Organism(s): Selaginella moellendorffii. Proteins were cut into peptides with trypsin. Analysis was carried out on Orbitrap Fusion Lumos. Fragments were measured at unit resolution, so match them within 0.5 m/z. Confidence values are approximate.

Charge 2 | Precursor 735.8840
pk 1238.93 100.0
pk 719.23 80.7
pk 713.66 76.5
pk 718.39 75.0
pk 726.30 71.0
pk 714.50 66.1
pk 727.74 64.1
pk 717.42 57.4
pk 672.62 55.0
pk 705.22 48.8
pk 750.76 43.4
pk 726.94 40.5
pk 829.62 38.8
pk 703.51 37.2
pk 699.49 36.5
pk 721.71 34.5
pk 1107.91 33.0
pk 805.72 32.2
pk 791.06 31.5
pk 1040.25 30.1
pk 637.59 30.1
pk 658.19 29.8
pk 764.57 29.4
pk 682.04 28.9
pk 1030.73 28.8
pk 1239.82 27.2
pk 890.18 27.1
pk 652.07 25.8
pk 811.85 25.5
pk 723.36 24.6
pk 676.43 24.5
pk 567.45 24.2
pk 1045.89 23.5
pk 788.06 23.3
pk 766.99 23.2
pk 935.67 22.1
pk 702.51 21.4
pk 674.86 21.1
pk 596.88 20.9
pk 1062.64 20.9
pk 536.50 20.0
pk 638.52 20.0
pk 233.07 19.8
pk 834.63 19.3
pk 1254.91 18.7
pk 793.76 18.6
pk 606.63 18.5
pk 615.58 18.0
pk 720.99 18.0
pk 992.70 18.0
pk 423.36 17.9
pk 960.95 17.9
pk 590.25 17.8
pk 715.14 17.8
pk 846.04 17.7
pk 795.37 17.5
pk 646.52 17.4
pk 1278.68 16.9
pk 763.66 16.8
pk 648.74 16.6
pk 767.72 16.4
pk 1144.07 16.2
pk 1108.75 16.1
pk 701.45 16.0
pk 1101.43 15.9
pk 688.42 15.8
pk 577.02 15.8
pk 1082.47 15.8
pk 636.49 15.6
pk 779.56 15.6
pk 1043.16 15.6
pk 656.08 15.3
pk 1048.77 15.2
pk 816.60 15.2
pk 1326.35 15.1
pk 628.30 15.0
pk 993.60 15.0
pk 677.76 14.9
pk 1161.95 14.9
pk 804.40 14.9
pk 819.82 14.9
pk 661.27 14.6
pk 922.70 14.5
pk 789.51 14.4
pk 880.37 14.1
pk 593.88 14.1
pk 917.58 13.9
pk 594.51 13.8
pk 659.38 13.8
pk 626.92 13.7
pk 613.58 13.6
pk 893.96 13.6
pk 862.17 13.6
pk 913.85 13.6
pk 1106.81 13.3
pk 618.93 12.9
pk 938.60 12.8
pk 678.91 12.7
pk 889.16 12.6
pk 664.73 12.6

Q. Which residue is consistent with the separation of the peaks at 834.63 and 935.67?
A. Here the gap is 101.04, a match for threonine (T) with its residue mass of 101.05.

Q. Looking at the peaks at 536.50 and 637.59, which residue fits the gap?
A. The two peaks differ by 101.09; this matches threonine (T), residue mass 101.05.

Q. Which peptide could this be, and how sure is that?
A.
  TMMDELITLIYK	firm

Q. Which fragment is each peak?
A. 536.50 [y4], 637.59 [y5], 750.76 [y6], 992.70 [y8], 1107.91 [y9], 1238.93 [y10], 834.63 [b7], 935.67 [b8], 1048.77 [b9], 703.51 [b6-H2O], 816.60 [b7-H2O], 917.58 [b8-H2O], 1030.73 [b9-H2O], 726.94 [precursor-H2O++], 1108.75 [y9 isotope], 1239.82 [y10 isotope]

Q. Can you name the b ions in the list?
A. b7, b8 and b9.